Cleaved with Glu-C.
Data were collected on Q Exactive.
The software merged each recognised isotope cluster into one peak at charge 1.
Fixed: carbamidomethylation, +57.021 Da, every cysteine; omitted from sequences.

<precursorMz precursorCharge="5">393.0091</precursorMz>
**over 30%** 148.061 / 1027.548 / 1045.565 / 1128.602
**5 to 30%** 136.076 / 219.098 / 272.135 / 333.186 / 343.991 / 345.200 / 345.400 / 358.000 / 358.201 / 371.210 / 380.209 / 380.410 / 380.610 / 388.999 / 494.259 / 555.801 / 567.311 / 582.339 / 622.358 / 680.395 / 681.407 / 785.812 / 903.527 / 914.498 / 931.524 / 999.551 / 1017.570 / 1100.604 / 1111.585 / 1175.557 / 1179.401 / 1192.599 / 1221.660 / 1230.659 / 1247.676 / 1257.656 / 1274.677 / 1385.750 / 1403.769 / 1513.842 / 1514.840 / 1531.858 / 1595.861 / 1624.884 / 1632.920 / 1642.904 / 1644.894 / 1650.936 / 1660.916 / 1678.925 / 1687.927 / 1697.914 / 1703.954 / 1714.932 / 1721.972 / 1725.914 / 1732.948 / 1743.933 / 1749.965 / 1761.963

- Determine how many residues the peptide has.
  The peptide has 15 residues.

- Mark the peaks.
  148.061 y1
219.098 y2
494.259 y4
622.358 y5
272.135 b2
931.524 b7
1045.565 b8
1192.599 b9
1595.861 b12
567.311 b4-17
680.395 b5-17
914.498 b7-17
1027.548 b8-18
1128.602 b9-64
1403.769 b11-64
1531.858 b12-64
1678.925 b13-64
1725.914 b13-17
1749.965 b14-64
903.527 a7
1017.570 a8
380.209 parent-64^5
136.076 immonium Y
380.410 parent-64^5+i
380.610 parent-64^5+2i

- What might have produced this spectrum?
  RDRRIYANM(ox)FKKFAE
Est. probability: 0.99
Alternatives: n/a

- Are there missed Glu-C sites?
  None were missed.

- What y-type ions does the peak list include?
  y1, y2, y4 and y5.

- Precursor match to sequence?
  m/z (calc) = 393.0093; error = -0.5 ppm.

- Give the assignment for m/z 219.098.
  Assignment for m/z 219.098: y2, i.e. the last 2 residues (AE), charge 1+.